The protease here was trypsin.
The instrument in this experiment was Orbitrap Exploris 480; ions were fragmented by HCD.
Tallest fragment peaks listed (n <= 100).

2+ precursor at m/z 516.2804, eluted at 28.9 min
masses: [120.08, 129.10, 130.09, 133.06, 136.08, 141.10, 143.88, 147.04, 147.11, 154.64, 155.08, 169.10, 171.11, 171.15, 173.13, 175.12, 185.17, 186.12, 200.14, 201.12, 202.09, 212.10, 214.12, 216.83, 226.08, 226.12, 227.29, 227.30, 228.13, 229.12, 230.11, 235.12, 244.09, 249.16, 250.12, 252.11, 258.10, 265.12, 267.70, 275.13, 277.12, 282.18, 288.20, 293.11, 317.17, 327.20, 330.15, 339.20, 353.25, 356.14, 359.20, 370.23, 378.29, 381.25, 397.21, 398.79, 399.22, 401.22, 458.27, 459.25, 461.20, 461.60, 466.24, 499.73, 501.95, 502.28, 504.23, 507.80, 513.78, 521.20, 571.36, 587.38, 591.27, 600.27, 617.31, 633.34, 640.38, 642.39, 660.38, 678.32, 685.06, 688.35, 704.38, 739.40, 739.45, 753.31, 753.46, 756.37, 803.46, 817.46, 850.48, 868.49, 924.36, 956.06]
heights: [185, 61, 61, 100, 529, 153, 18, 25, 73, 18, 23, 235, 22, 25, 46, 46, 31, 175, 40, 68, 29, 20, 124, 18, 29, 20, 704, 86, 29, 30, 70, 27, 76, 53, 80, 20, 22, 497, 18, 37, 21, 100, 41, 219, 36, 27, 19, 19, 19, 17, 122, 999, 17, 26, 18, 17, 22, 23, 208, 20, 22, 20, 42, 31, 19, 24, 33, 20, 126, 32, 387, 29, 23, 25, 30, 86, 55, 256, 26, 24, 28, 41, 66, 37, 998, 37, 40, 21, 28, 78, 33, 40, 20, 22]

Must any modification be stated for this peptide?
None.

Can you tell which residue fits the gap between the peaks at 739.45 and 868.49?
Delta = 129.04; match: glutamate (E) (residue mass 129.04).

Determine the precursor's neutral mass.
Neutral mass: 1030.546 Da; formula: (m/z − 1.00728) × 2.

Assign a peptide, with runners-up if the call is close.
{"YEPALVSPR": 0.99}

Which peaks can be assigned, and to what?
370.23 = y7++ | 739.45 = y7 | 136.08 = Imm-Y | 265.12 = a2 | 571.36 = y5 | 642.39 = y6 | 169.10 = internal-PA | 293.11 = b2 | 458.27 = y4 | 141.10 = internal-PA-CO | 359.20 = y3 | 282.18 = internal-PAL | 175.12 = y1 | 868.49 = y8 | 850.48 = y8-H2O | 381.25 = internal-PALV | 461.20 = b4

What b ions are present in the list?
b2 and b4.